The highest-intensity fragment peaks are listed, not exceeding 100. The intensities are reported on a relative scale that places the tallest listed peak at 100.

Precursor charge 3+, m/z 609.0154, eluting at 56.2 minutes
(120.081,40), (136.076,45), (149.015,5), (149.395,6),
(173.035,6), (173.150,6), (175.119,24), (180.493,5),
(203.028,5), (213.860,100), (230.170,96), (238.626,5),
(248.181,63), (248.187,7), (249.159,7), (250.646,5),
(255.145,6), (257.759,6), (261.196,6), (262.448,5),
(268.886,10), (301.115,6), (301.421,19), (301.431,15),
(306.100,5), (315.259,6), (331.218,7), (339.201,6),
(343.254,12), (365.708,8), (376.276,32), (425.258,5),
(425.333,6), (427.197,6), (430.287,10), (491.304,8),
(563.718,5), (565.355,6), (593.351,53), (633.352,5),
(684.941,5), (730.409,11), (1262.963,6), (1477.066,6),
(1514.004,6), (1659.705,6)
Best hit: (+229.16)-TVYHYLISQDK(+229.16) (prob. 0.98)
Chemical formula: C79[13C]8H135N17[15N]2O23 | Mass error: +3.1 ppm | Intensity explained: 38% | Source protein: Tyrosine-protein kinase ZAP-70 (Zap70, P43404) | Organism: Mus musculus | Order not shown by the fragments: Y5-Q9
Peaks accounted for: {"136.076": "imm. Y", "230.170": "cleaved tag", "331.218": "b1", "365.708": "b4++", "376.276": "y1", "430.287": "b2", "491.304": "y2", "565.355": "a3", "593.351": "b3", "730.409": "b4"}

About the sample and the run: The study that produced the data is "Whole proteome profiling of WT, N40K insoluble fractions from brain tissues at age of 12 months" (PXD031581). Sample origin: Mus musculus. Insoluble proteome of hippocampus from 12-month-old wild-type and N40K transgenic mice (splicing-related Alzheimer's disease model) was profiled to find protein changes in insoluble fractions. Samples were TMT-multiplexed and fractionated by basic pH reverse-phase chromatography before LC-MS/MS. Recorded for this sample: run type: fraction series; material: hippocampus; time: 12 months of age; extract: RIPA-insoluble fraction (8 M urea, 2% SDS); tmt mix: wild type and N40K transgenic; fraction: 28. Peptides were produced with trypsin as the protease. Precursors were fragmented using HCD; instrument: Q Exactive HF.